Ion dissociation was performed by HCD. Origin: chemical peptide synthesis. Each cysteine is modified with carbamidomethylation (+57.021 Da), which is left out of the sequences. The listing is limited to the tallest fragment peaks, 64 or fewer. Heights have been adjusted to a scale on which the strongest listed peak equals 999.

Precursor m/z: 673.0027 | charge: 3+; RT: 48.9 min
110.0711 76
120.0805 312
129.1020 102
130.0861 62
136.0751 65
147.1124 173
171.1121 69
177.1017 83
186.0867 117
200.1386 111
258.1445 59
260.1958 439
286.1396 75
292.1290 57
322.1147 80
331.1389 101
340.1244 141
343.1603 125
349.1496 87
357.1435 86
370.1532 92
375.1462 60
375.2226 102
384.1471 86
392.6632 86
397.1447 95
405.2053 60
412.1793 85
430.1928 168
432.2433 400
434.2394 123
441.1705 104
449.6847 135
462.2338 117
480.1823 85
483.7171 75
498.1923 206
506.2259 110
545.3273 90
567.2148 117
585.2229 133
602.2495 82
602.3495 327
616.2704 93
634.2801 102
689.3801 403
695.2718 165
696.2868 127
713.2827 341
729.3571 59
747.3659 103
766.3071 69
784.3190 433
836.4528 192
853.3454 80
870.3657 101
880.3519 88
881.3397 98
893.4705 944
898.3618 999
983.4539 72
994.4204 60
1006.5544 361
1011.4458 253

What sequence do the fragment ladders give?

The neutral mass calculated from the precursor m/z 673.0027 and charge 3+ is 2015.986 Da.

Beginning at water plus a proton (19.018), read the y ions from the C-terminus:
y1 147.1124: +128.0946 = K
y2 260.1958: +113.0834 = L/I
y3 375.2226: +115.0268 = D
y4 432.2433: +57.0207 = G
y5 545.3273: +113.0840 = L/I
y6 602.3495: +57.0222 = G
y7 689.3801: +87.0306 = S
y8 836.4528: +147.0727 = F
y9 893.4705: +57.0177 = G
y10 1006.5544: +113.0839 = L/I
From the last y ion to the whole peptide (MH+): 1010.44 = an unread stretch

Starting from a proton (1.007), the b series reads from the N-terminus:
b? 340.1244: +339.1171 = an unread stretch
b? 397.1447: +57.0203 = G
b? 498.1923: +101.0476 = T
b? 585.2229: +87.0306 = S
b? 713.2827: +128.0598 = Q
b? 784.3190: +71.0363 = A
b? 898.3618: +114.0428 = N
b? 1011.4458: +113.0840 = L/I

Putting the steps together: [339.1171]GTSQANLLGFSGLGDLK. This is not a full sequence. Leu and Ile weigh the same, so both are written L.

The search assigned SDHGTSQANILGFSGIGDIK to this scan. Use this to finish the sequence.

The gap of 339.1171 is SDH, calculated 339.118.
Its calculated mass is 2015.991 Da, and the precursor gives 2015.986.

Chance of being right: 99%
Peak labels: Imm-H (110.0711), Imm-F (120.0805), y1-H2O (129.1020), y1-NH3 (130.0861), y1 (147.1124), int(LG) (171.1121), int(AN) (186.0867), int(SGI) (258.1445), y2 (260.1958), int(IGD) (286.1396), int(GFS) (292.1290), b3-H2O (322.1147), b3 (340.1244), int(GIGD) (343.1603), int(GFSG) (349.1496), b7++ (357.1435), y3 (375.2226), b8-NH3++ (384.1471), b8++ (392.6632), b4 (397.1447), y4 (432.2433), b9-NH3++ (441.1705), b9++ (449.6847), b5-H2O (480.1823), b5 (498.1923), b10++ (506.2259), y5 (545.3273), b6-H2O (567.2148), b6 (585.2229), y6 (602.3495), y7 (689.3801), b7-H2O (695.2718), b7 (713.2827), b8-H2O (766.3071), b8 (784.3190), y8 (836.4528), a9 (870.3657), b9-H2O (880.3519), b9-NH3 (881.3397), y9 (893.4705), b9 (898.3618), a10 (983.4539), b10-NH3 (994.4204), y10 (1006.5544), b10 (1011.4458)